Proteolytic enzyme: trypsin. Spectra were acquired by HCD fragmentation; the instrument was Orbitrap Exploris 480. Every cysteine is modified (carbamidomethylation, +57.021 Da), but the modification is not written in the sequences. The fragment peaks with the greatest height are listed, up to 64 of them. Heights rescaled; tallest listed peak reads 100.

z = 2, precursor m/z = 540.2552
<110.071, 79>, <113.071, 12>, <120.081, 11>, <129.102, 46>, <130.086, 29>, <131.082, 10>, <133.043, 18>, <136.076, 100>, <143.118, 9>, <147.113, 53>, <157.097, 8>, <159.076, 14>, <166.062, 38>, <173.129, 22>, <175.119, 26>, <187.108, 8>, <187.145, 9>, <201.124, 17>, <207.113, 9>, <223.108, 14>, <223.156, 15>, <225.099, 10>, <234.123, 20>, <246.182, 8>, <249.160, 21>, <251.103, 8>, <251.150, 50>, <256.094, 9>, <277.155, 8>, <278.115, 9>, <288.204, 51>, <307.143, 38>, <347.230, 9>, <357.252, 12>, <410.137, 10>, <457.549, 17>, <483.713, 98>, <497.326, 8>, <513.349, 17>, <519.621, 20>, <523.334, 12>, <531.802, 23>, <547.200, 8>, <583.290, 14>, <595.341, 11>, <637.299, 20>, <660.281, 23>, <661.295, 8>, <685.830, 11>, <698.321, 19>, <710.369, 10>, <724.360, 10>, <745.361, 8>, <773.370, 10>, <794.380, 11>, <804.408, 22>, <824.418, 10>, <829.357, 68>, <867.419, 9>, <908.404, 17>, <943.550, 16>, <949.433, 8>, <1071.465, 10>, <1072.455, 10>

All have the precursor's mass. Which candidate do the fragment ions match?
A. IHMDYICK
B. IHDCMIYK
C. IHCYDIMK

Option A. Matches (b and y ions) = 9 for A, 4 for B and 4 for C.

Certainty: 0.99
Peaks accounted for: 136.076: immonium Y; 483.713: y7++; 110.071: immonium H; 829.357: y6; 147.113: y1; 251.150: b2; 129.102: y1-H2O; 307.143: y2; 130.086: y1-NH3; 660.281: b5; 249.160: int(YI-CO); 698.321: y5; 133.043: immonium C(cam); 223.156: a2; 583.290: y4; 773.370: b6; 410.137: int(MDY); 277.155: int(YI); 547.200: int(HMDY)